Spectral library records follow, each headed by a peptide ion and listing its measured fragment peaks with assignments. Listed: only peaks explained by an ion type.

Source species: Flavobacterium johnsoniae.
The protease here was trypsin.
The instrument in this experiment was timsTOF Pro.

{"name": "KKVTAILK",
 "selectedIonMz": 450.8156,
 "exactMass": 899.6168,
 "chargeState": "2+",
 "peak_list": [[644.4319, 999, "y6+"], [772.5295, 557, "y7+"], [641.4334, 401, "b6+"], [754.5198, 373, "b7+"], [545.3644, 370, "y5+"], [356.2621, 313, "b3+"], [442.3042, 266, "precursor-NH3++"], [623.4210, 205, "b6-H2O+"], [373.2775, 192, "y3+"], [260.1947, 171, "y2+"], [528.3563, 149, "b5+"], [312.7069, 141, "b6-NH3++"], [626.4294, 115, "y6-H2O+"], [457.3098, 91, "b4+"], [386.7729, 88, "y7++"], [339.2384, 83, "b3-NH3+"], [399.2572, 77, "int. TAIL"], [254.1494, 73, "int. VTA-H2O"], [272.1615, 73, "int. VTA"], [737.4977, 51, "b7-NH3+"], [400.2514, 24, "int. KVTA"]]}
Estimated confidence: 0.99